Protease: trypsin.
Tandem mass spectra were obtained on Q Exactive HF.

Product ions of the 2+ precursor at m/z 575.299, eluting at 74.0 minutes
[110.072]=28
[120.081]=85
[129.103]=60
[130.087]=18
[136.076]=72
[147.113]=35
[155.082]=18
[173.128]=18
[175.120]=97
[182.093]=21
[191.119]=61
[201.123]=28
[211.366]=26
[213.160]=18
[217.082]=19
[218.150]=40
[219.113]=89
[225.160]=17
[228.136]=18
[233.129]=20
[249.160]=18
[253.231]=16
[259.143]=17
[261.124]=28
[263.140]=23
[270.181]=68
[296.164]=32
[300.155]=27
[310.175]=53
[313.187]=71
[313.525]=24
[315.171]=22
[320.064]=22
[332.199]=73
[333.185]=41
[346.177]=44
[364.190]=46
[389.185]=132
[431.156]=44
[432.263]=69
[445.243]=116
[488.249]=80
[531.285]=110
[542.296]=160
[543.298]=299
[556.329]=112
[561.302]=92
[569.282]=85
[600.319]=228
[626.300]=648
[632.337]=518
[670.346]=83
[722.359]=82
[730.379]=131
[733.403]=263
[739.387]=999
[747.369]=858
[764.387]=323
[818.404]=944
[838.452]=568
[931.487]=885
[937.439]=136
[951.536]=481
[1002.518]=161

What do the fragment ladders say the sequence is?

Neutral precursor mass: 1148.583 Da, from m/z 575.299 at charge 2+.

y series, C-terminal end first, starting from the mass of water plus a proton (19.018):
y1 175.120: +156.102 = R
y3 333.185: +158.065 = a gap that fits A + S, or G + T (order open)
y4 432.263: +99.078 = V
y5 561.302: +129.039 = E
y6 632.337: +71.035 = A
y7 747.369: +115.032 = D
y8 818.404: +71.035 = A
y9 931.487: +113.083 = L/I
y10 1002.518: +71.031 = A
Delta (MH+ - last y): 147.07 = F

Reading from the N-terminal end, the b series starts at a proton (1.007):
b2 219.113: +218.106 = a gap that fits A + F (order open)
b3 332.199: +113.086 = L/I

The steps fix FALADAEV(158.065 Da)R, where a mass stands for residues that they leave open. Read L as L or I.

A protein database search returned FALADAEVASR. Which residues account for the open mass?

158.065 = AS (calculated 158.069)
Calculated mass 1148.583 Da; observed 1148.583 Da.

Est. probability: 99%
Annotation:
* 175.120 = y1 +R
* 333.185 = y3 +AS
* 432.263 = y4 +V
* 561.302 = y5 +E
* 632.337 = y6 +A
* 747.369 = y7 +D
* 818.404 = y8 +A
* 931.487 = y9 +L
* 1002.518 = y10 +A
* 219.113 = b2 +FA
* 332.199 = b3 +L
* 191.119 = a2
* 300.155 = int(LAD)
* 120.081 = imm F